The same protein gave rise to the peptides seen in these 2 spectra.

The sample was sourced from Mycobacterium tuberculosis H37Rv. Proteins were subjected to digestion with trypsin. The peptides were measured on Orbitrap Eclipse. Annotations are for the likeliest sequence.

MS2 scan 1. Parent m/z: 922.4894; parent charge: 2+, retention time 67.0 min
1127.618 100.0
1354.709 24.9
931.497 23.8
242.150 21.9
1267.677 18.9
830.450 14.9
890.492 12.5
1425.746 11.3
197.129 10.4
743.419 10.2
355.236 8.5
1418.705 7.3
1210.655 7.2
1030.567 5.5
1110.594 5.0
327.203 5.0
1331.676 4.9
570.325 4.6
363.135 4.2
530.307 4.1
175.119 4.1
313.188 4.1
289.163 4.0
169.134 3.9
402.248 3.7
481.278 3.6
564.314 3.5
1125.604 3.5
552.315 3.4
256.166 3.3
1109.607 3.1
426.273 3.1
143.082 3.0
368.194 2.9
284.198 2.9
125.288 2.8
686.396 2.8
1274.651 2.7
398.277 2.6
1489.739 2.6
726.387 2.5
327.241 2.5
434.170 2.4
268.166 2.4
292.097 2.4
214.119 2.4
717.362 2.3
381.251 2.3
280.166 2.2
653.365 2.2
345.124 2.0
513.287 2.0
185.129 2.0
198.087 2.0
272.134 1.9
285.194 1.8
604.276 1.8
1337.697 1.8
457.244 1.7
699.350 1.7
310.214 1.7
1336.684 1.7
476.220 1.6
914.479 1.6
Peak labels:
- y1 +R, 175.119
- y2 +N, 289.163
- y3 +L, 402.248
- y4 +Q, 530.307
- y6 +GV, 686.396
- y7 +G, 743.419
- y8 +S, 830.450
- y9 +T, 931.497
- y10 +V, 1030.567
- y11 +P, 1127.618
- y11^2+, 564.314
- y12 +M[+15.9949], 1274.651
- y13 +G, 1331.676
- y14 +S, 1418.705
- y15 +A, 1489.739
- b2 +AA, 143.082
- b3 +V, 242.150
- b4 +L, 355.236
- b5 +A, 426.273
- b7 +SG, 570.325
- b8 +M[+15.9949], 717.362
- y2-17, 272.134
- y7-17, 726.387
- y9-17, 914.479
- y9-18^2+, 457.244
- y11-18, 1109.607
- y11-17, 1110.594
- y12-64, 1210.655
- y13-64, 1267.677
- y14-64, 1354.709
- y15-64, 1425.746
- b7-18, 552.315
- b8-64, 653.365
- b8-18, 699.350
- a4, 327.241
- a5, 398.277
- precursor-64^2+, 890.492
- internal PV-28, 169.134
- internal LA, 185.129
- internal PV, 197.129
- internal GGV, 214.119
- internal AVL, 284.198
- internal SGM[+15.9949], 292.097
- internal ASGM[+15.9949], 363.135
Peptide: AAVLASGM[+15.9949]PVTSGGVQLNR
Confidence: 99%

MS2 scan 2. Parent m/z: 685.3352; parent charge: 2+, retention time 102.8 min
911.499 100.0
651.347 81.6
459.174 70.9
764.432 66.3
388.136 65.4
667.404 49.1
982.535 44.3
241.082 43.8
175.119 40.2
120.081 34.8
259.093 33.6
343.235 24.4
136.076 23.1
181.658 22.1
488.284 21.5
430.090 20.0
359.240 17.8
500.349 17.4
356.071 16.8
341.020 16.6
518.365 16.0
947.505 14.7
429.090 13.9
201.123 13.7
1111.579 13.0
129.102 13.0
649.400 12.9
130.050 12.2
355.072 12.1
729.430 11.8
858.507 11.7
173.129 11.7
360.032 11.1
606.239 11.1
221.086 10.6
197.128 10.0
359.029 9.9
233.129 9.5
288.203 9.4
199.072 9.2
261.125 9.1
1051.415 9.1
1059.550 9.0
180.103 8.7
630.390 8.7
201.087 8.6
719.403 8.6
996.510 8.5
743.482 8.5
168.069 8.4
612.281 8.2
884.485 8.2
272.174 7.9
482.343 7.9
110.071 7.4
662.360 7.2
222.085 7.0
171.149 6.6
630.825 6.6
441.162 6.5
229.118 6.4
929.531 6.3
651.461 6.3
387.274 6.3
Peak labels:
- y1 +R, 175.119
- y2 +I, 288.203
- y3 +A, 359.240
- y4 +E, 488.284
- y5 +Y, 651.347
- y6 +I, 764.432
- y7 +F, 911.499
- y8 +A, 982.535
- y9 +E, 1111.579
- b1 +[+42.0106]-S, 130.050
- b2 +E, 259.093
- b3 +E, 388.136
- b4 +A, 459.174
- b5 +F, 606.239
- b2-18, 241.082
- b4-18, 441.162
- internal EA, 201.087
- imm. F, 120.081
- imm. Y, 136.076
Peptide: [+42.0106]-SEEAFIYEAIR
Confidence: 99%

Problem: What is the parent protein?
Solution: Putative acyltransferase Rv0859 (fadA, O53871).

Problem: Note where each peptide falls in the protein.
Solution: SEEAFIYEAIR (2-12), AAVLASGMPVTSGGVQLNR (72-90).

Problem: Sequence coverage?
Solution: 7% coverage, from 30 of 403 residues.